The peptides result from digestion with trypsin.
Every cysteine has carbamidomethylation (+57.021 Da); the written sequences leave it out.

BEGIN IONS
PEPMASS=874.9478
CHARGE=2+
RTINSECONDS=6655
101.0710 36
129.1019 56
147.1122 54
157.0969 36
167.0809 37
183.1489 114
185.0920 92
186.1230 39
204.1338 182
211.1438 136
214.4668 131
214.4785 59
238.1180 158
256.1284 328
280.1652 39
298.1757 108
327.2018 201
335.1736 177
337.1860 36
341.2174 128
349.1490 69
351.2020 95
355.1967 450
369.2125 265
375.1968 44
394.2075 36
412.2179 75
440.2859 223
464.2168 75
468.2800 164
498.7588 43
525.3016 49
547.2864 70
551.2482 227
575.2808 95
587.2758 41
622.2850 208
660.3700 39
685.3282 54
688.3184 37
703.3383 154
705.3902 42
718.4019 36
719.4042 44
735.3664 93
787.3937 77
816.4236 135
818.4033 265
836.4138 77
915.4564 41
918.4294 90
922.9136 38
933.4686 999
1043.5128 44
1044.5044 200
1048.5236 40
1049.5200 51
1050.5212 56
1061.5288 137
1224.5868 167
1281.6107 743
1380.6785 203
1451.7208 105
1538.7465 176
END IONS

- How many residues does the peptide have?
  17 residues long.

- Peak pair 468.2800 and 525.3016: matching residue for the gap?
  With a residue mass of 57.0215, glycine (G) matches the gap of 57.0216.

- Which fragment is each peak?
  y1 (147.11), y2 (204.13), y3 (335.17), y4 (464.22), y5 (551.25), y6 (622.29), y7 (735.37), y8 (836.41), y9 (933.47), y10 (1061.53), y11 (1224.59), y12 (1281.61), y13 (1380.68), y14 (1451.72), y15 (1538.75), y16^2 (818.40), b2 (211.14), b3 (298.18), b4 (369.21), b5 (468.28), b6 (525.30), b8 (816.42), y1-H2O (129.10), y2-H2O (186.12), y9-H2O (915.46), y10-H2O (1043.51), y10-NH3 (1044.50), b3-H2O (280.17), b4-H2O (351.20), a2 (183.15), a4 (341.22), a5 (440.29), internal VG (157.10), internal PS-H2O (167.08), internal PS (185.09), internal PSA-H2O (238.12), internal PSA (256.13), internal GYQ (349.15), internal PSAV (355.20), internal PSAVG (412.22), internal PSAVGY (575.28), Q immonium (101.07)

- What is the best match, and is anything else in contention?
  {"IPSAVGYQPTLASEMGK": "almost certain"}

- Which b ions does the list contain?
  b2, b3, b4, b5, b6 and b8.

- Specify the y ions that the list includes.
  y1, y2, y3, y4, y5, y6, y7, y8, y9, y10, y11, y12, y13, y14, y15 and y16.

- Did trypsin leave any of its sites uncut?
  No missed sites.

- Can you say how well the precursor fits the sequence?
  A theoretical m/z of 874.9480 puts the error at -0.2 ppm.